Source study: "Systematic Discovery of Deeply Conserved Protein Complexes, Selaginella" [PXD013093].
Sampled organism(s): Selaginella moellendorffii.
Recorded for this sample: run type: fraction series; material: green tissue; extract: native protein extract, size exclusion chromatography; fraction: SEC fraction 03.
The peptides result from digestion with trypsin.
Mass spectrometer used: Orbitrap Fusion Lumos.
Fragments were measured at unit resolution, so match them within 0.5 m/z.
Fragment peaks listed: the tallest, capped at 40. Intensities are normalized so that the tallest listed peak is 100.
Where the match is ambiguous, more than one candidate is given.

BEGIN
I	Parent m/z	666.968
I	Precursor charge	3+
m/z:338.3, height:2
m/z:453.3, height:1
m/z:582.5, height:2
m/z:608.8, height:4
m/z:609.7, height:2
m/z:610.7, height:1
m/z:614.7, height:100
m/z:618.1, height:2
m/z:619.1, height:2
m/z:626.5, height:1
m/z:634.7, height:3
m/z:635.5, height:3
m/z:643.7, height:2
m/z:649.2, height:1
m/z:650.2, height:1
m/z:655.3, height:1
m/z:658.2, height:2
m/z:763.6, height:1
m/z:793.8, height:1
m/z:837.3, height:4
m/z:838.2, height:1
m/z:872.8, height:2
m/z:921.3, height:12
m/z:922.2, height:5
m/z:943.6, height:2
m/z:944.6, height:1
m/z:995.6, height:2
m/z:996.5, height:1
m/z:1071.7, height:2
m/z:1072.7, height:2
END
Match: ASPASEDIHDNVEEEQTK [90%]
Elemental formula: C81H127N23O36; Monoisotopic mass: 1997.8814 Da; Cleavages seen: 2 of 17; Observed mass: 1997.882 Da; Order taken from the database: A1-S2, P3-A4, S5-K18
Annotation:
ion	m/z
y16+++ or y10++	614.7
y14++	837.3
y16++	921.3